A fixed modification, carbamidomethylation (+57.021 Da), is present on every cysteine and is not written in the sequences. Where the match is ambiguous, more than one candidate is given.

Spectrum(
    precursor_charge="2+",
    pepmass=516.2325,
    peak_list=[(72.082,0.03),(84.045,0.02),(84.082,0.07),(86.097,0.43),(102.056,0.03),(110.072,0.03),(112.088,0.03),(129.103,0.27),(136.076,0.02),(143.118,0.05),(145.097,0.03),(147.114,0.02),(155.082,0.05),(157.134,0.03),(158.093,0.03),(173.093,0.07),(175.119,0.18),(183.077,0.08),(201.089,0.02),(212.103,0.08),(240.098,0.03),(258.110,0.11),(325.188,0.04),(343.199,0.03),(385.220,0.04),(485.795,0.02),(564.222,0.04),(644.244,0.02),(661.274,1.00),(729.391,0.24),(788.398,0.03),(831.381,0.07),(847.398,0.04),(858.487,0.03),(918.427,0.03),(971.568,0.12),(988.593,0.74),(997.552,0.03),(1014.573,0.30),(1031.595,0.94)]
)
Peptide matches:
1. EAGLPCNDR (99%)
PTMs: only the fixed ones | Elemental formula: C40H66N14O16S | Precursor mass error: +0.2 ppm | Share of listed intensity explained: 40% | Cleavages seen: 5 of 8 | Stretches of unproven order: E1-A2, C6-D8
Labelled peaks:
84.045 Imm-E-H2O
86.097 Imm-L/I
102.056 a1
112.088 Imm-R-NH3
158.093 y1-NH3
173.093 a2
175.119 y1
183.077 b2-H2O
201.089 b2
240.098 b3-H2O
258.110 b3
564.222 y4
644.244 y5-NH3
661.274 y5
831.381 y7

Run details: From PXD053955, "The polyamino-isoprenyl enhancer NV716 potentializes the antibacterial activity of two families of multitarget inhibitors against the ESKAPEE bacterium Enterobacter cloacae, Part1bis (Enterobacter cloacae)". The sample was sourced from Enterobacter cloacae. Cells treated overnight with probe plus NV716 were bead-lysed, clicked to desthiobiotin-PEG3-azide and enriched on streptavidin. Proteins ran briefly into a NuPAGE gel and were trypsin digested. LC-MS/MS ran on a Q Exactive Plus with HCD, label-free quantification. Conditions of this sample: strain: ATCC 23355; material: cell lysate; extract: streptavidin enrichment of click-labelled proteins. The peptides come from proteins digested with trypsin. MS used: Q Exactive Plus. These are deconvoluted peaks, so an ion of higher charge, the precursor included, can appear at its 1+ m/z.